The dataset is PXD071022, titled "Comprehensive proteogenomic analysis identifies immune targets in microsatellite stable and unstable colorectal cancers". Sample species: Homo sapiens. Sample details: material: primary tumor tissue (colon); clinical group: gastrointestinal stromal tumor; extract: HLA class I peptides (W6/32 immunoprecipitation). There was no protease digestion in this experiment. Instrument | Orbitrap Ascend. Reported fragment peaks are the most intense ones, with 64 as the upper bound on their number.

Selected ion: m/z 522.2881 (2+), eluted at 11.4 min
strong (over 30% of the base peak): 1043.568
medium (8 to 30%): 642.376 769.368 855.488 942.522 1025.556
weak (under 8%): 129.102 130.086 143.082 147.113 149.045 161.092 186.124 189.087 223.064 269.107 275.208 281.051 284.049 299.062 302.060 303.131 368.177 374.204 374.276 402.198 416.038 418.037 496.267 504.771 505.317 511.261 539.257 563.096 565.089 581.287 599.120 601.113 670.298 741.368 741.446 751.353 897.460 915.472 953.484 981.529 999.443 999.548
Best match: TSNVHMVKK
Assignment confidence: 99%
PTMs: none
Formula: C44H78N14O13S
Theoretical neutral mass: 1042.5593 Da
Mass error: +2.2 ppm
Matched intensity: 78%
Bonds covered: 8 of 8
Protein: KN motif and ankyrin repeat domain-containing protein 2 (KANK2, Q63ZY3)
Order not shown by the fragments: none
Fragment annotation: 1043.57 -> p; 855.49 -> y7; 642.38 -> y5; 942.52 -> y8; 769.37 -> b7; 129.10 -> y1-H2O; 670.30 -> b6; 130.09 -> y1-NH3; 147.11 -> y1; 897.46 -> b8; 741.45 -> y6; 505.32 -> y4; 275.21 -> y2; 539.26 -> b5; 161.09 -> a2; 368.18 -> internal VHM; 374.20 -> a4; 189.09 -> b2; 303.13 -> b3; 751.35 -> b7-H2O; 374.28 -> y3; 402.20 -> b4; 741.37 -> a7; 496.27 -> internal HMVK; 511.26 -> a5